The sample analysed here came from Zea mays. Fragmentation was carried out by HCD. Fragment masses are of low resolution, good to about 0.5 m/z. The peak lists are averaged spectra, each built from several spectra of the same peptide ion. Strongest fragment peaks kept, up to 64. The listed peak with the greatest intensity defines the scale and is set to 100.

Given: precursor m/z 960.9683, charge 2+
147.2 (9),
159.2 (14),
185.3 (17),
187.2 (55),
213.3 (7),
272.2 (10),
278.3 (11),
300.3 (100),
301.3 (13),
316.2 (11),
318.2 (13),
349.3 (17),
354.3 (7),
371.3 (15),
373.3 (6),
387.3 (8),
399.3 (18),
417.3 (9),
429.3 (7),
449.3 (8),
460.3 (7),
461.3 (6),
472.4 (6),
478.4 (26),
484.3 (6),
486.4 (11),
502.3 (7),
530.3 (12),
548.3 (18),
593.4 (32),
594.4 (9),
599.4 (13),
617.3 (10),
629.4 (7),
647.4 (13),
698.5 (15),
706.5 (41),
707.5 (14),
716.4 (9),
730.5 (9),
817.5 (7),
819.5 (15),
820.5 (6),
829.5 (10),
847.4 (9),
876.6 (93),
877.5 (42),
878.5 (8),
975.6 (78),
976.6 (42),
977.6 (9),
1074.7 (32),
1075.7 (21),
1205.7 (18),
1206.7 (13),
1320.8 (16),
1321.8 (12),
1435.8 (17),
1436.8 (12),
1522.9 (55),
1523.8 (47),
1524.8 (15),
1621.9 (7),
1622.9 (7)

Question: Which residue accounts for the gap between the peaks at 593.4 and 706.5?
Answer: The match is leucine or isoleucine (L/I): gap 113.1, residue mass 113.1.

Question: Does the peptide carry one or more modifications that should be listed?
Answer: No, none to report.

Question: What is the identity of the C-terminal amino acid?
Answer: Lysine, symbol K.

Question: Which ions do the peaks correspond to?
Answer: 147.2 (y1); 159.2 (a2); 187.2 (b2); 272.2 (a3); 278.3 (y2); 300.3 (b3); 349.3 (y3); 371.3 (a4); 399.3 (b4); 460.3 (y4-H2O); 478.4 (y4); 486.4 (b5); 593.4 (y5); 594.4 (y5 iso1); 698.5 (b7-H2O); 706.5 (y6); 707.5 (y6 iso1); 716.4 (b7); 819.5 (y7); 820.5 (y7 iso1); 829.5 (b8-H2O); 847.4 (b8); 876.6 (y8); 877.5 (y8 iso1); 975.6 (y9); 976.6 (y9 iso1); 1074.7 (y10); 1075.7 (y10 iso1); 1205.7 (y11); 1206.7 (y11 iso1); 1320.8 (y12); 1321.8 (y12 iso1); 1435.8 (y13); 1436.8 (y13 iso1); 1522.9 (y14); 1523.8 (y14 iso1); 1621.9 (y15); 1622.9 (y15 iso1)

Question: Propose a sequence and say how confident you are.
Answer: {"GELVSDDMVVGIIDEAMK": 0.99}

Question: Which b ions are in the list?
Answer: b2, b3, b4, b5, b7 and b8.

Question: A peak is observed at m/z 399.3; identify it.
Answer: The peak at m/z 399.3 comes from b4, that is, the first 4 residues (GELV), charge 1+.